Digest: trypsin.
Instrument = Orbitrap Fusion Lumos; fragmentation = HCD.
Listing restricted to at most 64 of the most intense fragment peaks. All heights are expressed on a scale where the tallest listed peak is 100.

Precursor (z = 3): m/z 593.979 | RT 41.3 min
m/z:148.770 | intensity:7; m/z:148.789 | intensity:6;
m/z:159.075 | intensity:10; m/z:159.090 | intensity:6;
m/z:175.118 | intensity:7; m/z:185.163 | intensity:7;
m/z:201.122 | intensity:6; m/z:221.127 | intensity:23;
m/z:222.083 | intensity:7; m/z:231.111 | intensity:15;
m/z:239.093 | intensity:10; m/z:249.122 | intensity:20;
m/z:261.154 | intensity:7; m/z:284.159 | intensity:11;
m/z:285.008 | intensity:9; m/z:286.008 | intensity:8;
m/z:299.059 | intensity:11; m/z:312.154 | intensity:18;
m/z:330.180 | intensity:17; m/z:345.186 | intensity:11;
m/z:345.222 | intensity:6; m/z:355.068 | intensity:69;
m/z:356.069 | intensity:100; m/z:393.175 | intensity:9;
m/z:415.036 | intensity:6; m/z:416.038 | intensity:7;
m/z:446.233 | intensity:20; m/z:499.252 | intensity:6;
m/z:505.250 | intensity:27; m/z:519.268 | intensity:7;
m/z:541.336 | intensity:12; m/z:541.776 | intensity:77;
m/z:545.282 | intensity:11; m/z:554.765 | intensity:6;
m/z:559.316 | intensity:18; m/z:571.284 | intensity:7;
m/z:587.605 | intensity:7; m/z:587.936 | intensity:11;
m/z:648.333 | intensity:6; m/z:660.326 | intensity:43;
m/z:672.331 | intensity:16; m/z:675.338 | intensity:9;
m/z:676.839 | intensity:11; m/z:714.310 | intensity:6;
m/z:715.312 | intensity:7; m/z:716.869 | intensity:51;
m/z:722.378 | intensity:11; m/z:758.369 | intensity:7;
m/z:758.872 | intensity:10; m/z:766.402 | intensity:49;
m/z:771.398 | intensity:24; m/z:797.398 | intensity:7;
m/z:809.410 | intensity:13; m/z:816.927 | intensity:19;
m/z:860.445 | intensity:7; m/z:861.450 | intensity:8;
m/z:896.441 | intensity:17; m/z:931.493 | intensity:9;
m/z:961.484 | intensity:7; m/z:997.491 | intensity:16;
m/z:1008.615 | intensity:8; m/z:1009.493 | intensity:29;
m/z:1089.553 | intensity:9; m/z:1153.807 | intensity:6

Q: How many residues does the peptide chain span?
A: Its length is 16 residues.

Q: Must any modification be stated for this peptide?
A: Yes. Reportable: carbamidomethylation on K10.

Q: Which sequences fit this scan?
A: FTVLTESAAK[+57.0215]NTDAVR 85%

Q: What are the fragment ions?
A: y13^2 (716.869), y14^2 (766.402), y12^2 (660.326), a2 (221.127), b2 (249.122), y15^2 (816.927), b3-H2O (330.180), b2-H2O (231.111), y10^2 (545.282), y8 (931.493), y10 (1089.553), y6 (675.338), y1 (175.118), y7 (860.445), y3 (345.222)

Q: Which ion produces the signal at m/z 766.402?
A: The annotation at m/z 766.402 is y14^2, which stands for the last 14 residues (VLTESAAKNTDAVR), charge 2+.

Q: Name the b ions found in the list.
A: b2.